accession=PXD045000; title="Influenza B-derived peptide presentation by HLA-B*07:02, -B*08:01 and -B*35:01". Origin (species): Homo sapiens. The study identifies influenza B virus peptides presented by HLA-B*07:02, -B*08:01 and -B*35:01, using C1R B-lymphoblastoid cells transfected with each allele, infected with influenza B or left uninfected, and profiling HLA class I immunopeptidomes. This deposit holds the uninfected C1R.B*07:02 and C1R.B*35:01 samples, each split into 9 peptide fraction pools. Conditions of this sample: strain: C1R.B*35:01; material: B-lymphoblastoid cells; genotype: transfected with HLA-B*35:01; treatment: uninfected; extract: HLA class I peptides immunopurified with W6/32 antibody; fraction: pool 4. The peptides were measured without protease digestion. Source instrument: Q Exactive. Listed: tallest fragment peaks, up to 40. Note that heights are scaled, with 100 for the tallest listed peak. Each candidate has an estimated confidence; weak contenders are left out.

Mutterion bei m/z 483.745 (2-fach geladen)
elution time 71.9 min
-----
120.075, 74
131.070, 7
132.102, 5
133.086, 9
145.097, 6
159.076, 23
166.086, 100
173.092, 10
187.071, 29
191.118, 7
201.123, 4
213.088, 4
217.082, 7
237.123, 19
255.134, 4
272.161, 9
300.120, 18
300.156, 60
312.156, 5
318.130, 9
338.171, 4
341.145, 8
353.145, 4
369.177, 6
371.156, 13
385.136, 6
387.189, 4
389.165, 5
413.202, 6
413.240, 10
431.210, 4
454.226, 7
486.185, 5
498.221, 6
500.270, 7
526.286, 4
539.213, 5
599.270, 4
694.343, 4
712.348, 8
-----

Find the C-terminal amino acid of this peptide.
F, that is, phenylalanine.

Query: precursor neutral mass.
A neutral mass of 965.475 Da follows from (m/z − 1.00728) × 2.

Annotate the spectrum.
166.086 is y1+, 237.123 is y2+, 338.171 is y3+, 187.071 is b2+, 300.156 is b3+, 413.240 is b4+, 500.270 is b5+, 712.348 is b7-H2O+, 159.076 is a2+, 272.161 is a3+, 145.097 is int. TA-CO, 173.092 is int. TA, 201.123 is int. LS, 217.082 is int. SE, 300.120 is int. SET-H2O, 318.130 is int. SET, 389.165 is int. SETA

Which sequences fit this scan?
DALLSETAF
Certainty: very strong, 99%

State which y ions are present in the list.
y1, y2 and y3.

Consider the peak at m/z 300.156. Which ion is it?
m/z 300.156 corresponds to b3+, i.e. the first 3 residues (DAL), charge 1+.

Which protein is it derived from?
Golgin subfamily B member 1 (GOLGB1, Q14789), residues 2782 to 2790.